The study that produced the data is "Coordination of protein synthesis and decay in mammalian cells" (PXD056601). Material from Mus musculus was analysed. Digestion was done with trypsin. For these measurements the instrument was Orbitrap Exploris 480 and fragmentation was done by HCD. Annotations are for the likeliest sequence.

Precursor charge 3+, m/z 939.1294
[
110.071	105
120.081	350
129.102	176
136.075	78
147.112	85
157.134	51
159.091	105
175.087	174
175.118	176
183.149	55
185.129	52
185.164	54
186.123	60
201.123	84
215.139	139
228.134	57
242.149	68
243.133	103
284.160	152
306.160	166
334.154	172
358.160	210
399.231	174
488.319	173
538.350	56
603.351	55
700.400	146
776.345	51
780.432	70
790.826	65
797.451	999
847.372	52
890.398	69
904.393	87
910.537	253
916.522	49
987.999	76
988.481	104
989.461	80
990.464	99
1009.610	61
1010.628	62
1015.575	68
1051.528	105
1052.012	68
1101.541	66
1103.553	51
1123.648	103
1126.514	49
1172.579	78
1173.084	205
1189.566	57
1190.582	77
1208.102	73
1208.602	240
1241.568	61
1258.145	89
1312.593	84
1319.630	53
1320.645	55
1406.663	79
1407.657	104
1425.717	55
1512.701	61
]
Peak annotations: [(175.118, "y1 +R"), (488.319, "y4 +VLT"), (603.351, "y5 +D"), (700.400, "y6 +P"), (797.451, "y7 +P"), (399.231, "y7 2+"), (910.537, "y8 +L"), (1009.610, "y9 +V"), (1123.648, "y10 +N"), (334.154, "b2 +FW"), (186.123, "y3-H2O 2+"), (780.432, "y7-NH3"), (1103.553, "y19-H2O 2+"), (306.160, "a2"), (157.134, "internal AL-CO"), (185.129, "internal AL"), (215.139, "internal LT"), (228.134, "internal LN"), (110.071, "Imm-H"), (120.081, "Imm-F"), (159.091, "Imm-W")]
Best candidate: FWEEEFHKDMEALNVLPPDVLTR, fairly confident
Error: -0.8 ppm; Matched intensity: 48%; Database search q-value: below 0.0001; Observed mass: 2814.366 Da